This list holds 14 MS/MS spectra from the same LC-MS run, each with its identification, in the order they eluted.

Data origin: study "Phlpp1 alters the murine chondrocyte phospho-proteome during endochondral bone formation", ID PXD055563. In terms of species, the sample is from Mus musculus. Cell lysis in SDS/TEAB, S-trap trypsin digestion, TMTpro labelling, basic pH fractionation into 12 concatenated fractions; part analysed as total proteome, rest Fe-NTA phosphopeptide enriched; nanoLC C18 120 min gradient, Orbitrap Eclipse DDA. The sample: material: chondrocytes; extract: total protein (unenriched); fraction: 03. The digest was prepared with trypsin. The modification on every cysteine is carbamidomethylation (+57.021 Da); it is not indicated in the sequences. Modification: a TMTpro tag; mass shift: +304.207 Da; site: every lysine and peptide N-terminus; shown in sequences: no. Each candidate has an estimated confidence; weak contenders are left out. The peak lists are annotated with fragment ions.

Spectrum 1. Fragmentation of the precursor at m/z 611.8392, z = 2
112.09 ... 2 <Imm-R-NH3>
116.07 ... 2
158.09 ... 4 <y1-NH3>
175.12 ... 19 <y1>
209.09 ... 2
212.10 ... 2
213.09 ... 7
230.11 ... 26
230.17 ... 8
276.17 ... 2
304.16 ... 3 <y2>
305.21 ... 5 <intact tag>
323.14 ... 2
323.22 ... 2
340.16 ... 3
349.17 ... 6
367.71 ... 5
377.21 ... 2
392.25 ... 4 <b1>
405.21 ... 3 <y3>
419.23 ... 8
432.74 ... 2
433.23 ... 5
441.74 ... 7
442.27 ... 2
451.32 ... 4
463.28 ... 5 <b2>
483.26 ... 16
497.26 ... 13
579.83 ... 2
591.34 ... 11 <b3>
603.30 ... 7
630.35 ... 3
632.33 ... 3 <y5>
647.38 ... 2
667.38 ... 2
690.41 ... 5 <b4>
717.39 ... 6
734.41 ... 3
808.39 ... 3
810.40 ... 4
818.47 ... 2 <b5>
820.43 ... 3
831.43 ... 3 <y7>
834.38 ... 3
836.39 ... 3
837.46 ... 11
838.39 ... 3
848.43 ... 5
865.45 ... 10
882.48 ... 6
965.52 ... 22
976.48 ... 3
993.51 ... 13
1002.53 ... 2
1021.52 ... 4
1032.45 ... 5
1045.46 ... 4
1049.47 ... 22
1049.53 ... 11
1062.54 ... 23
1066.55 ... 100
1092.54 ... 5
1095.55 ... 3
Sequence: SAQVQTER
ID confidence: 0.90
Modifications: only the fixed ones
Backbone bonds with an ion: 7 of 7
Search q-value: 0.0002

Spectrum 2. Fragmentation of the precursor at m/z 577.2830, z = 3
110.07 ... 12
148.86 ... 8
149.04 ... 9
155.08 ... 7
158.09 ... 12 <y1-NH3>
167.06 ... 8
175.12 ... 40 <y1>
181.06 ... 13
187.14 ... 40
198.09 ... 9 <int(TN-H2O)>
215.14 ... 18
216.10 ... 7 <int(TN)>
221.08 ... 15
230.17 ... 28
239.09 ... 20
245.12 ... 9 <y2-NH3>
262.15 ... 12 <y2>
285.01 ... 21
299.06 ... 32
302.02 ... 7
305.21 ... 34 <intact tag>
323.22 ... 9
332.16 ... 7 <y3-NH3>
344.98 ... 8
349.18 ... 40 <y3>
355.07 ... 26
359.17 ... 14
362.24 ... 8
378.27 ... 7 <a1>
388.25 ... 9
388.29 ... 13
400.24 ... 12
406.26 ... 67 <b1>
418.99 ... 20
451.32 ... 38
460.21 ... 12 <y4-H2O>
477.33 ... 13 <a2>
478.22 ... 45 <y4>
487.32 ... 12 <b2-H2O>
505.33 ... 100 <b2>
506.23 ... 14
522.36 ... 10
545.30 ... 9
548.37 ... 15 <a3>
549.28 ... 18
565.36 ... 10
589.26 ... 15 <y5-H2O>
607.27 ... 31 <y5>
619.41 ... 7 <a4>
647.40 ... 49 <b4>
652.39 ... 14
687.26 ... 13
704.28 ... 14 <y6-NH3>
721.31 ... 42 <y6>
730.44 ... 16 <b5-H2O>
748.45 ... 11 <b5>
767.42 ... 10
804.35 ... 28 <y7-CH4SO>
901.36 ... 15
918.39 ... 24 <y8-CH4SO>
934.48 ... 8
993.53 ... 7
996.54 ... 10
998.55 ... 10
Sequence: TVAATNM(ox)NEESSR
ID confidence: 0.99
Modifications: oxidation on M7
Backbone bonds with an ion: 10 of 12
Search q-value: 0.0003

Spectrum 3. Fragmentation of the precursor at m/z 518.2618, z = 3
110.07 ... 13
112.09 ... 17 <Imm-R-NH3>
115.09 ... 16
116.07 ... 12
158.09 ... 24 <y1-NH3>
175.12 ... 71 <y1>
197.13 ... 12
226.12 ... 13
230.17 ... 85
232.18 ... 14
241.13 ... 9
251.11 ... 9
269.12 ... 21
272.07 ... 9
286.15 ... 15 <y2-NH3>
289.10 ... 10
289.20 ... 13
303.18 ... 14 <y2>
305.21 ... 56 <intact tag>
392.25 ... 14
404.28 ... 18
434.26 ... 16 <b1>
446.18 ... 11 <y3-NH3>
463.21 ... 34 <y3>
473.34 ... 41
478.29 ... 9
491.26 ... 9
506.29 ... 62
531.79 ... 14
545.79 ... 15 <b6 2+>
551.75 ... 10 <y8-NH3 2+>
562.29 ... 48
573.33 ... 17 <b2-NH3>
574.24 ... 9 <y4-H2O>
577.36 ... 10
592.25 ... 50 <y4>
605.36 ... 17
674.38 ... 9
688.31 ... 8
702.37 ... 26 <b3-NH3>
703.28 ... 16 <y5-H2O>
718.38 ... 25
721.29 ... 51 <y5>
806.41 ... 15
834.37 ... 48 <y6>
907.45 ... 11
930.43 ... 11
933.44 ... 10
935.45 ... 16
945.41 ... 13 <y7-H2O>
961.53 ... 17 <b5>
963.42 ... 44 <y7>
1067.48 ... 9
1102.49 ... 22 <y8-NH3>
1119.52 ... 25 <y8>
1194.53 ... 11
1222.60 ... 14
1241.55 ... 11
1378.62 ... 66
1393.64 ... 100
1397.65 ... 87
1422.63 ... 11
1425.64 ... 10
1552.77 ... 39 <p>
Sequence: ERELEECQR
ID confidence: 0.99
Modifications: only the fixed ones
Backbone bonds with an ion: 8 of 8
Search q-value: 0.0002

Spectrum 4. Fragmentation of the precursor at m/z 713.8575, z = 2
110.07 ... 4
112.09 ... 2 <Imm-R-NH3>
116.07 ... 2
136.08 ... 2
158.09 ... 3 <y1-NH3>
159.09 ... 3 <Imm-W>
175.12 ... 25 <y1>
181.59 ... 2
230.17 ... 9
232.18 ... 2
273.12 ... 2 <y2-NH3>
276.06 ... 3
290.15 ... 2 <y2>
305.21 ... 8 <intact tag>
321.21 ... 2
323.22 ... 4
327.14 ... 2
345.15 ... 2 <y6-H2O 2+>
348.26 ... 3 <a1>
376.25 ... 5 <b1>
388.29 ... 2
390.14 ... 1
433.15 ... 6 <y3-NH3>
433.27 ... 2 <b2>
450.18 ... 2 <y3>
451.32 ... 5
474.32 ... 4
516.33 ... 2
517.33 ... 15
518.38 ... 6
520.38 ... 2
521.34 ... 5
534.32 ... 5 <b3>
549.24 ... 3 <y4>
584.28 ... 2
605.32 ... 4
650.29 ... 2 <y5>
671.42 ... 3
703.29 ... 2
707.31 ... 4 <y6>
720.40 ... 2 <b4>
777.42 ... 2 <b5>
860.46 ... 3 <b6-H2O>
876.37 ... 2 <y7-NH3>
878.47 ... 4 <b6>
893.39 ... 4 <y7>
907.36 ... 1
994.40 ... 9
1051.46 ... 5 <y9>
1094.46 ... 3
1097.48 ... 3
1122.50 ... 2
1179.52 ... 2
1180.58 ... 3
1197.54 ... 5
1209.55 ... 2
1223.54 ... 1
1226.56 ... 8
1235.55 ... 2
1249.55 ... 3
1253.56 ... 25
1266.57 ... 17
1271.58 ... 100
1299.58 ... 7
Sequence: AGTWGTVCDR
ID confidence: 0.99
Modifications: only the fixed ones
Backbone bonds with an ion: 9 of 9
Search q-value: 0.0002

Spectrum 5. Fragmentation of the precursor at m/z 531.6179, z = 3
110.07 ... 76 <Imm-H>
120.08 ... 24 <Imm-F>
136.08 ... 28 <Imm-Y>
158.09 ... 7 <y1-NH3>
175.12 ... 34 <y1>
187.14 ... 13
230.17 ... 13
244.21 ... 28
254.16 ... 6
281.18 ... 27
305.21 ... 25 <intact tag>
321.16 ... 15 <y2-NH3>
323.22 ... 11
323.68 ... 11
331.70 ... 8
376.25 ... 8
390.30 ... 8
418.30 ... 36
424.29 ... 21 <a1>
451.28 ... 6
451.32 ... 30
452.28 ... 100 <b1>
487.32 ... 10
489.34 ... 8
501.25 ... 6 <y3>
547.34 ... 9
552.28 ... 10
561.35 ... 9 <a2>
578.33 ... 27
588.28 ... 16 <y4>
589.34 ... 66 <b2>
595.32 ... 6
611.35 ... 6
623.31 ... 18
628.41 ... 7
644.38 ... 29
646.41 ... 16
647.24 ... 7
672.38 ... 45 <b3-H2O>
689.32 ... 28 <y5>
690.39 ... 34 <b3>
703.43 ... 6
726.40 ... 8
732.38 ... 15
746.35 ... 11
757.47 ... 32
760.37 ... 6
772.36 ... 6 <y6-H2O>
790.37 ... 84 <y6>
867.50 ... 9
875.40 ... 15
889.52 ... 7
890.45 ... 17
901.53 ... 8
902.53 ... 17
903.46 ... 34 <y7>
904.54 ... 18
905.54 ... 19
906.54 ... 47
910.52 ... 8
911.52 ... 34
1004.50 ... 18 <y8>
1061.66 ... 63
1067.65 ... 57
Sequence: FHTITTSYYR
ID confidence: 0.99
Modifications: only the fixed ones
Backbone bonds with an ion: 8 of 9
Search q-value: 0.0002

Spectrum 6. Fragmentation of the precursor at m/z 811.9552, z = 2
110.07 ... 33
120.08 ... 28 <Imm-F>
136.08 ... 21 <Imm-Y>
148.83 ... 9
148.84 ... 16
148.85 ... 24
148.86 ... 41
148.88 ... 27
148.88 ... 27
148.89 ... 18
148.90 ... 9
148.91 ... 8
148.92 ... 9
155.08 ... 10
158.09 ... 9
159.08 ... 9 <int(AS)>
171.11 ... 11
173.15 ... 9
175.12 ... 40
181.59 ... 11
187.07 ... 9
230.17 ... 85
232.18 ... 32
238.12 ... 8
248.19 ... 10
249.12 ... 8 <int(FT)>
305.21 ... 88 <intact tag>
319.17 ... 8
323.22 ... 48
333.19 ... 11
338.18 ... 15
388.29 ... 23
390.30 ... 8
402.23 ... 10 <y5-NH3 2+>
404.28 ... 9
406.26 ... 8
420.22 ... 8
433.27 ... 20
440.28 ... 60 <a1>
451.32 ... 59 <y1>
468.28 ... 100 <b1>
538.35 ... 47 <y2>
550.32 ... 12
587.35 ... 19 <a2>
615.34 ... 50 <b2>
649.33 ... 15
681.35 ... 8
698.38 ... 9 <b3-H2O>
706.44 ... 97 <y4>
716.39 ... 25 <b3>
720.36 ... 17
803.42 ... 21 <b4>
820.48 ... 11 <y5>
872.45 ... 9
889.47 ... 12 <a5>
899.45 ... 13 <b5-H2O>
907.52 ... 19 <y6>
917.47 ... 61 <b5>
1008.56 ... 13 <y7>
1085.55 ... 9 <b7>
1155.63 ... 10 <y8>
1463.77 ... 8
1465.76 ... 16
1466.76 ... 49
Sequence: YFTSNPASK
ID confidence: 0.99
Modifications: only the fixed ones
Backbone bonds with an ion: 7 of 8
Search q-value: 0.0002

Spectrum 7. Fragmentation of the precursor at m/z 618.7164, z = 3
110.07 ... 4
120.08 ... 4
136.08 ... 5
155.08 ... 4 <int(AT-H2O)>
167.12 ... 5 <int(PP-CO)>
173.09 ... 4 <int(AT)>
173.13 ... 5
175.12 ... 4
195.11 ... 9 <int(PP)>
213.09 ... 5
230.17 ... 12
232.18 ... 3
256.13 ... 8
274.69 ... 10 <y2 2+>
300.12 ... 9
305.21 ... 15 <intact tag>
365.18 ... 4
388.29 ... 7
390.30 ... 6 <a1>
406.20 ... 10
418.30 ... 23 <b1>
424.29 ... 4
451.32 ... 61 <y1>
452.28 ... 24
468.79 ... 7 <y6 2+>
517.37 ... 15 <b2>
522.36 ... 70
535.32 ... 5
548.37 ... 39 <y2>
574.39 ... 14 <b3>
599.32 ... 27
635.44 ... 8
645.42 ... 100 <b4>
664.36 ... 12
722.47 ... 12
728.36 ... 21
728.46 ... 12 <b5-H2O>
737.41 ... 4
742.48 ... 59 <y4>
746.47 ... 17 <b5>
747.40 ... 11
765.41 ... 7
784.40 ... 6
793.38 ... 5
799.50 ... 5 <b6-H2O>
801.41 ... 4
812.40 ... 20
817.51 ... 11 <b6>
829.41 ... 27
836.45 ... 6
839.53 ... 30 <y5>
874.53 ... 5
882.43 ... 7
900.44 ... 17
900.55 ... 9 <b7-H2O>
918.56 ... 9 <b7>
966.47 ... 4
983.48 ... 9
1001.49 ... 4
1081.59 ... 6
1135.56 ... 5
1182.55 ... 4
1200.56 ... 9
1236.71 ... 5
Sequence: LVGATATPPPPPK
ID confidence: 0.99
Modifications: only the fixed ones
Backbone bonds with an ion: 11 of 12
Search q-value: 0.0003

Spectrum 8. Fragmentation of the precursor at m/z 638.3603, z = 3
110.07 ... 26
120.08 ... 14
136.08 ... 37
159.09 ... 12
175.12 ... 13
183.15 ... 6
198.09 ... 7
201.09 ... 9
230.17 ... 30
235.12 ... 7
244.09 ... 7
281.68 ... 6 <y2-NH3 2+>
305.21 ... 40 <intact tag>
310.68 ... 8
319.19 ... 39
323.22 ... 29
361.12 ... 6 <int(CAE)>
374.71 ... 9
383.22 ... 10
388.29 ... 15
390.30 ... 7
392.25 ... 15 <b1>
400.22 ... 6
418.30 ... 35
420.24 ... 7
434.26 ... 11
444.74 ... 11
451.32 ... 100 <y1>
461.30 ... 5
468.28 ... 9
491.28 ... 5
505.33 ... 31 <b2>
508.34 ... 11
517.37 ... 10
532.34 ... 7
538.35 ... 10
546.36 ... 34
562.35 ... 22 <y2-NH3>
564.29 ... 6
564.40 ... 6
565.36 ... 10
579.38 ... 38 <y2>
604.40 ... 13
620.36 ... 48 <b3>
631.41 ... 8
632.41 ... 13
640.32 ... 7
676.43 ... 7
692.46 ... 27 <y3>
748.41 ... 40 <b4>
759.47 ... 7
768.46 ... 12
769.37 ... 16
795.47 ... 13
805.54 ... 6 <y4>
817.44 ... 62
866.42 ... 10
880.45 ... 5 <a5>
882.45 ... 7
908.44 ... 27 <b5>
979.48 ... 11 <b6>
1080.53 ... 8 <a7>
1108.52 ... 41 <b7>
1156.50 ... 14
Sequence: SLDQCAEILQK
ID confidence: 0.99
Modifications: only the fixed ones
Backbone bonds with an ion: 10 of 10
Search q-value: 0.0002

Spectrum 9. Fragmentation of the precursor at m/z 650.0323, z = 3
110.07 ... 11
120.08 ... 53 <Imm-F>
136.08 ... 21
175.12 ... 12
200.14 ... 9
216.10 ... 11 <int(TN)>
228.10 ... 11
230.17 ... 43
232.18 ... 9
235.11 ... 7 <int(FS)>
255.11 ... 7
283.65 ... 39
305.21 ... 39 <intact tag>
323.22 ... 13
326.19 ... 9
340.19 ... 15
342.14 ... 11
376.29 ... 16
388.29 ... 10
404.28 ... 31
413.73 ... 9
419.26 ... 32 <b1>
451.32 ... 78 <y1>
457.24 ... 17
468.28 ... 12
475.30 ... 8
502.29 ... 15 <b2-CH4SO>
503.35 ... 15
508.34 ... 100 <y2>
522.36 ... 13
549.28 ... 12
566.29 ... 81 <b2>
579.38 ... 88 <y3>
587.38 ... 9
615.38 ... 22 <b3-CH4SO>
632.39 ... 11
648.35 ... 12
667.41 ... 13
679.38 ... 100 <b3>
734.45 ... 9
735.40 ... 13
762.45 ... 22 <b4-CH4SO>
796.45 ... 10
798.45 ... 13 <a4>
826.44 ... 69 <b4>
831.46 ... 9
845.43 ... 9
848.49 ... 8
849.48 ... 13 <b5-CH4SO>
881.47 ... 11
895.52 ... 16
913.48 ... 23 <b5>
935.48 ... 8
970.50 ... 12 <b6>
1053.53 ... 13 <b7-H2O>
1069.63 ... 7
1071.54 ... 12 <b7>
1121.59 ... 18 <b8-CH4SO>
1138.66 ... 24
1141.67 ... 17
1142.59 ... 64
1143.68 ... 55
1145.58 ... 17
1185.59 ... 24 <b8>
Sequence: NM(ox)LFSGTNIAAGK
ID confidence: 0.99
Modifications: oxidation on M2
Backbone bonds with an ion: 11 of 12
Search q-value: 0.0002

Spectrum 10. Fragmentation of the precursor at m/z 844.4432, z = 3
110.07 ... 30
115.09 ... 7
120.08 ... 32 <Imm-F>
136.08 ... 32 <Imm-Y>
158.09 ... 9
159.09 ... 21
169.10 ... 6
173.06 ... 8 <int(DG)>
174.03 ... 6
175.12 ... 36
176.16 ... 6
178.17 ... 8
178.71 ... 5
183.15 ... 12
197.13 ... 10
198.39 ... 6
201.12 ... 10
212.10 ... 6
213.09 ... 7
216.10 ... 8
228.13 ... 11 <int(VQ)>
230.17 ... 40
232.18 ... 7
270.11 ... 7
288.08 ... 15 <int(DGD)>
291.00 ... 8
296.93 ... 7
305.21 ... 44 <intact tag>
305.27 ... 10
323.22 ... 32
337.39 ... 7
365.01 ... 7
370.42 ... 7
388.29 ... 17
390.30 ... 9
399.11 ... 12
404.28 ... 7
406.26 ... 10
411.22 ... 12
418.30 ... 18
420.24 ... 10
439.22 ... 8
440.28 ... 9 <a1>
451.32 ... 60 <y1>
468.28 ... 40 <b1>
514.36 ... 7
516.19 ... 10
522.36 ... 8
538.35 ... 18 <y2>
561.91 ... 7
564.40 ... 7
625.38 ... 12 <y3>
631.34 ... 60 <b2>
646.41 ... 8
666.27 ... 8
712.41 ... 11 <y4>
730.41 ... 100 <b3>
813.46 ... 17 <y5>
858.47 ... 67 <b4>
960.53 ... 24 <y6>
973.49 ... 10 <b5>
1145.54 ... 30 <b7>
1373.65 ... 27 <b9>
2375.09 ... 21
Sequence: YYVQDGDLDVVFTSSSK
ID confidence: 0.99
Modifications: only the fixed ones
Backbone bonds with an ion: 13 of 16
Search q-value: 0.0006

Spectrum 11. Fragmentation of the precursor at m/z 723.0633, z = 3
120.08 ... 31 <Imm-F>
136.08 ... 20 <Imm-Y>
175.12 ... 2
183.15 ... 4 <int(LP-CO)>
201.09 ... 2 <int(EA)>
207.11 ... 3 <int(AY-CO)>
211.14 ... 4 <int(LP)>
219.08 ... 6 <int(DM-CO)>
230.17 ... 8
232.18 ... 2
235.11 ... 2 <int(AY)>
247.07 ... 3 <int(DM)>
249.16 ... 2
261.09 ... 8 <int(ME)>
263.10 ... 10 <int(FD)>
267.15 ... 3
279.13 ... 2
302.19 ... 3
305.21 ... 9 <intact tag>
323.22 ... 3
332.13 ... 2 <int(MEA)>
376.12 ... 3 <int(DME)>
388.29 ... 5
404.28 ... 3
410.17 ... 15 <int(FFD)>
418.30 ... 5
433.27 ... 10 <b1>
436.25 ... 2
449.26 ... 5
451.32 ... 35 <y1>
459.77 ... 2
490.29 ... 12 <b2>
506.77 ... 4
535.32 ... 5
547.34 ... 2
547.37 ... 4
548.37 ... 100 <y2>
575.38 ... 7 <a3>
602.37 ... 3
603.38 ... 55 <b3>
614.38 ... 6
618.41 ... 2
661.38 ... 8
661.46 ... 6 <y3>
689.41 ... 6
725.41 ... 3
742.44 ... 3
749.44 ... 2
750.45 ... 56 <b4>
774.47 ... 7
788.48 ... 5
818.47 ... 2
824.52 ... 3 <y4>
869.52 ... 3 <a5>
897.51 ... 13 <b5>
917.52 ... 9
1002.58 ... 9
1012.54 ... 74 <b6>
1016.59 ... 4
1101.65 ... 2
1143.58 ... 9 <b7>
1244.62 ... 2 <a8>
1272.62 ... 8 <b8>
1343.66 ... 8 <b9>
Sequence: QGLFFDMEAYLPK
ID confidence: 0.99
Modifications: only the fixed ones
Backbone bonds with an ion: 12 of 12
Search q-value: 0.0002
Probably co-isolated: LENLIDVPLIQYK (3+), giving b2 (547.34), y2 (614.38), b3 (661.38), y3 (742.44), b4 (774.47), b6 (1002.58), b7 (1101.65)

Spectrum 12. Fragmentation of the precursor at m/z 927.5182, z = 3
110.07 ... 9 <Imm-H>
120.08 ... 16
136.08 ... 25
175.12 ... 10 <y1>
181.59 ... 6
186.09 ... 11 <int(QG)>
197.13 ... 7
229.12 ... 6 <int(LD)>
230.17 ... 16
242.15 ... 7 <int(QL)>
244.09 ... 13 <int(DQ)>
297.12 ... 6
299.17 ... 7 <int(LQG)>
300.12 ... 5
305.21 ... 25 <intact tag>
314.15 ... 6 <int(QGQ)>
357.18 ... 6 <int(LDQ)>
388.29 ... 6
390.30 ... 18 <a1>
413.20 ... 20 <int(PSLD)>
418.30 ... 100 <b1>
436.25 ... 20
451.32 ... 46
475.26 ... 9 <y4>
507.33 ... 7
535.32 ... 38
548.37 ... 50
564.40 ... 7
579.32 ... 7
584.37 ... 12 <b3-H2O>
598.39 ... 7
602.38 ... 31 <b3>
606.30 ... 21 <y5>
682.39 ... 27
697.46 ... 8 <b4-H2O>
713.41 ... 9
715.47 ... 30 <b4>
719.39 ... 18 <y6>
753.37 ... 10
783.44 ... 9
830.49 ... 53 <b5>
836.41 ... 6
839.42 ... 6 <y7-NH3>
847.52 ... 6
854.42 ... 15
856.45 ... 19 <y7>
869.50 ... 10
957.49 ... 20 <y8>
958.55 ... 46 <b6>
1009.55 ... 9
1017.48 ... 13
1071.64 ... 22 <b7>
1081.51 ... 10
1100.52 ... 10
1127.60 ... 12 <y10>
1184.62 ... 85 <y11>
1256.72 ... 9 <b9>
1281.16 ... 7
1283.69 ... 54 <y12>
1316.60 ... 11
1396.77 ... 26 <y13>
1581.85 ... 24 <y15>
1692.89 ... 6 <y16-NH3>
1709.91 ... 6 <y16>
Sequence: LPSLDQLQGQLVGGLTHLMAQTR
ID confidence: 0.99
Modifications: only the fixed ones
Backbone bonds with an ion: 18 of 22
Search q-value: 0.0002

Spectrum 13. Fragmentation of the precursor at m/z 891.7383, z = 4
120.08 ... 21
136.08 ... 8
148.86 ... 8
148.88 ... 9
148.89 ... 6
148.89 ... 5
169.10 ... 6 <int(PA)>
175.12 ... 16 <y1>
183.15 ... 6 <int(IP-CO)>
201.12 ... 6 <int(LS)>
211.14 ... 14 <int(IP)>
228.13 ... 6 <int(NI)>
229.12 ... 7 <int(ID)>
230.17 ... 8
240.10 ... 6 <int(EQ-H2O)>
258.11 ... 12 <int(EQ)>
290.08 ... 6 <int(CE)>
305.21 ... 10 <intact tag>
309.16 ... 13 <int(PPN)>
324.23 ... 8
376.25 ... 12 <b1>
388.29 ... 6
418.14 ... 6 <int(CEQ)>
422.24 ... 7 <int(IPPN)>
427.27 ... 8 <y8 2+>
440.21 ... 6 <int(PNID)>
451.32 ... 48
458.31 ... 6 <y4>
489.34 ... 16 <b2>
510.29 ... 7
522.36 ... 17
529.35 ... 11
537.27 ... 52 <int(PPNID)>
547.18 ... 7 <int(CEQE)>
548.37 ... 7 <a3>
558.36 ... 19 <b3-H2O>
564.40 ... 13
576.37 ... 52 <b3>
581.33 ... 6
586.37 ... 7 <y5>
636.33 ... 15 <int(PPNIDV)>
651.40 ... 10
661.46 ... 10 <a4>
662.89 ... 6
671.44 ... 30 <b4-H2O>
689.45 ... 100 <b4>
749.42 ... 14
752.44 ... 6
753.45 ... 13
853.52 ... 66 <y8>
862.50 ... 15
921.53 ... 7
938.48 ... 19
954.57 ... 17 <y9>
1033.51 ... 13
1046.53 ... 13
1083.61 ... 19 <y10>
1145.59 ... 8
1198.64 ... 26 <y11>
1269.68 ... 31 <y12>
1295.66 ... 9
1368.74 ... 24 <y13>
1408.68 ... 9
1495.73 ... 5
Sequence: ALSIPPNIDVLLCEQEVVADETPAVQAVLR
ID confidence: 0.90
Modifications: only the fixed ones
Backbone bonds with an ion: 13 of 29
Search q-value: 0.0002

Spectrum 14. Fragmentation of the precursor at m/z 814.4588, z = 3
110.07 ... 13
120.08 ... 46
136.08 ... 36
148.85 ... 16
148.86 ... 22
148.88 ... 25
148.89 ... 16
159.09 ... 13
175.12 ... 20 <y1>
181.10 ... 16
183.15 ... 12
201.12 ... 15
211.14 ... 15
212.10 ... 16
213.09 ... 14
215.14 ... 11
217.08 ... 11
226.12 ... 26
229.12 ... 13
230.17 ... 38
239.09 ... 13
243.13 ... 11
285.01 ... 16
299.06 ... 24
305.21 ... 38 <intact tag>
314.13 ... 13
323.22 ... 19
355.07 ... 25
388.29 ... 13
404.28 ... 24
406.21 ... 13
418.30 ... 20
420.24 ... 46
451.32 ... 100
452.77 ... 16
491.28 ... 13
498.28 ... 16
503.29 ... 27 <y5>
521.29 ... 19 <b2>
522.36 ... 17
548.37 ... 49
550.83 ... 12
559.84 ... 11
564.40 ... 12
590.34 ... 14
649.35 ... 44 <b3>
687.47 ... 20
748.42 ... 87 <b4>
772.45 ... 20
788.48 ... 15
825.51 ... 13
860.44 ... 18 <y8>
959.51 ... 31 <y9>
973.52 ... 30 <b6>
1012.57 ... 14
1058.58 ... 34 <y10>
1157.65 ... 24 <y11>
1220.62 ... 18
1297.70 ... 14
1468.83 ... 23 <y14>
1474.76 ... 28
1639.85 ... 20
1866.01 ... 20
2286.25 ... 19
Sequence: TDQVPQPTLVVVLEDIASGR
ID confidence: 0.98
Modifications: only the fixed ones
Backbone bonds with an ion: 10 of 19
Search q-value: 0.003